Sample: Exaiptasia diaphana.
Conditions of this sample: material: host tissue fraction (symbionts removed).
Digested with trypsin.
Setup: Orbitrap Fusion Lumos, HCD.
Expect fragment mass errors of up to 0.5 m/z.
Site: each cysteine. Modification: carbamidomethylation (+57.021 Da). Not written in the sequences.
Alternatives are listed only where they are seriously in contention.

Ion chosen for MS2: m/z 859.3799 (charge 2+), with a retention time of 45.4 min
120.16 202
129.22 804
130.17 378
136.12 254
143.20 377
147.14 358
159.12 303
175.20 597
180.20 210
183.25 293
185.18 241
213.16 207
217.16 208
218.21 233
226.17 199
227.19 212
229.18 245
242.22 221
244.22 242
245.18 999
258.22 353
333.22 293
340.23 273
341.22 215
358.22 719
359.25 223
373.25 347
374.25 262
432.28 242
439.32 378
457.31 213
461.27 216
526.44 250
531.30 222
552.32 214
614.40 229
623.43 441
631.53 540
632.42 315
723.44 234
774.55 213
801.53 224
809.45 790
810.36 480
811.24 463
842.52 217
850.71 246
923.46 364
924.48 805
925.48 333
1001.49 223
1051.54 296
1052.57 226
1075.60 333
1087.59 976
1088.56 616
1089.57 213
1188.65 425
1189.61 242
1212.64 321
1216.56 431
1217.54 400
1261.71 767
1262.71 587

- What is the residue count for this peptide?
  Length: 15 residues.

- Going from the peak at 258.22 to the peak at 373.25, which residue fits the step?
  With a residue mass of 115.03, aspartate (D) matches the gap of 115.03.

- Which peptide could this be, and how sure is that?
  SGIDEEYDGEALTYR (0.99)

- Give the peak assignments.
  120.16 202 unknown
129.22 804 unknown
130.17 378 unknown
136.12 254 imm(Y)
143.20 377 unknown
147.14 358 unknown
159.12 303 unknown
175.20 597 y1
180.20 210 unknown
183.25 293 unknown
185.18 241 unknown
213.16 207 unknown
217.16 208 unknown
218.21 233 unknown
226.17 199 unknown
227.19 212 unknown
229.18 245 unknown
242.22 221 unknown
244.22 242 unknown
245.18 999 unknown
258.22 353 b3
333.22 293 unknown
340.23 273 unknown
341.22 215 unknown
358.22 719 unknown
359.25 223 unknown
373.25 347 b4
374.25 262 unknown
432.28 242 unknown
439.32 378 y3
457.31 213 unknown
461.27 216 unknown
526.44 250 unknown
531.30 222 unknown
552.32 214 y4
614.40 229 unknown
623.43 441 y5
631.53 540 unknown
632.42 315 unknown
723.44 234 unknown
774.55 213 unknown
801.53 224 unknown
809.45 790 y7
810.36 480 y7 13C
811.24 463 unknown
842.52 217 unknown
850.71 246 prec-18^2
923.46 364 unknown
924.48 805 y8
925.48 333 y8 13C
1001.49 223 unknown
1051.54 296 unknown
1052.57 226 unknown
1075.60 333 unknown
1087.59 976 y9
1088.56 616 y9 13C
1089.57 213 unknown
1188.65 425 unknown
1189.61 242 unknown
1212.64 321 unknown
1216.56 431 y10
1217.54 400 y10 13C
1261.71 767 unknown
1262.71 587 unknown

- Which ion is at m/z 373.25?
  Assignment for m/z 373.25: b4, i.e. the first 4 residues (SGID), charge 1+.

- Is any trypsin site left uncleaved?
  Zero.